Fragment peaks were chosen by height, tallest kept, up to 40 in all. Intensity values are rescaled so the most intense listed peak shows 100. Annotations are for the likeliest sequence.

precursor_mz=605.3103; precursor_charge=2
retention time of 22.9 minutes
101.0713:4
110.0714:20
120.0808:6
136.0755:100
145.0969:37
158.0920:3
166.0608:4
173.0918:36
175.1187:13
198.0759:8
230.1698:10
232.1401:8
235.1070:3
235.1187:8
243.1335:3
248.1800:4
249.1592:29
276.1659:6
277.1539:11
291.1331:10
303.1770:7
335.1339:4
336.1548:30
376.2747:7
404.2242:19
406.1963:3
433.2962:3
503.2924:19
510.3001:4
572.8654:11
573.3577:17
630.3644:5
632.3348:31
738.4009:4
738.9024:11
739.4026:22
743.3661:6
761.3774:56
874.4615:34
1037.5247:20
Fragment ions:
y1: 175.1187
y2: 232.1401
y3: 303.1770
y4: 404.2242
y5: 503.2924
y6: 632.3348
y7: 761.3774
y8: 874.4615
y9: 1037.5247
b2: 173.0918
b3: 336.1548
y1-NH3: 158.0920
y7-H2O: 743.3661
a2: 145.0969
int AY: 235.1070
int LE: 243.1335
int YL-CO: 249.1592
int YL: 277.1539
int YLE: 406.1963
Y immonium: 136.0755
Plausible peptides:
1) TAYLEEVTAGR: almost certain, 99%
Theoretical neutral mass: 1208.6037 Da | Mass error: +1.9 ppm | Explained intensity: 74% | Measured neutral mass: 1208.606 Da

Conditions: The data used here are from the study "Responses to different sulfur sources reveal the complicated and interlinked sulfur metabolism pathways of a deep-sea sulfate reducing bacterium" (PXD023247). The specimen is from Oceanidesulfovibrio marinus. Sample details: run type: fraction series; strain: CS1; material: cells. Cleaved with trypsin. Instrument and fragmentation method: Q Exactive Plus, HCD.